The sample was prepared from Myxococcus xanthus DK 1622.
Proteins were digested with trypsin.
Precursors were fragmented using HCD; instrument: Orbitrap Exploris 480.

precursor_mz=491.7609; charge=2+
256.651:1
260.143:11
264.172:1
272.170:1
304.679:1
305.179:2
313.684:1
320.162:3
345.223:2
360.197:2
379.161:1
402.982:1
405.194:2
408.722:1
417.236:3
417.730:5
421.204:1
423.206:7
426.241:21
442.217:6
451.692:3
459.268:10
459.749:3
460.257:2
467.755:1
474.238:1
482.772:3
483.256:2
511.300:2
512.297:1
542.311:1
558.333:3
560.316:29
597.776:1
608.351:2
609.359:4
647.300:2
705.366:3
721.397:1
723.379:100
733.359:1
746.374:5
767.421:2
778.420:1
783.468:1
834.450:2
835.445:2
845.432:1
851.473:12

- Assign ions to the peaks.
  345.223 y3, 459.268 y4, 560.316 y5, 723.379 y6, 851.473 y7, 426.241 y7^2, 260.143 b2, 423.206 b3, 542.311 y5-H2O, 705.366 y6-H2O, 834.450 y7-NH3, 417.236 y7-H2O^2, 417.730 y7-NH3^2, 405.194 b3-H2O, 379.161 int YTN

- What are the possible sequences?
  MKYTNLGR (99%)

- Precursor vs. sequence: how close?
  The error is +0.7 ppm relative to the theoretical m/z of 491.7606.